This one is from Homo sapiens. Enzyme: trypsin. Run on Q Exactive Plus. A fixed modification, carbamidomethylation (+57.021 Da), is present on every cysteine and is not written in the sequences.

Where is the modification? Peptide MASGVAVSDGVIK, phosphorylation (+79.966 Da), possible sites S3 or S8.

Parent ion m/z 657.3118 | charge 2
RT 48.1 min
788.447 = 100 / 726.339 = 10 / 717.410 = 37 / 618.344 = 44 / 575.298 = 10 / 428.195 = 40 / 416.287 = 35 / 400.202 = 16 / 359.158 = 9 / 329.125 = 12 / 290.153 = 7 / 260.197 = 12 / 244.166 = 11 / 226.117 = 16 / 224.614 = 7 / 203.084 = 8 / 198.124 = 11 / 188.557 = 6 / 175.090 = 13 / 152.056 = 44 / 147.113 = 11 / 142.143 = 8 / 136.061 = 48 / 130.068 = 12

The ion evidence from y_6 at 618.344, y_7 at 717.410 and y_8 at 788.447 matches a modified S3 and not a modification on S8. The position is S3, as in MAS(ph)GVAVSDGVIK.

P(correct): 99%
Fragment ions: 147.113 y_1 | 175.090 a_2 | 203.084 b_2 | 260.197 y_2 | 329.125 b_4-H3PO4 | 359.158 int VSDG | 416.287 y_4 | 428.195 b_5-H3PO4 | 618.344 y_6 | 717.410 y_7 | 788.447 y_8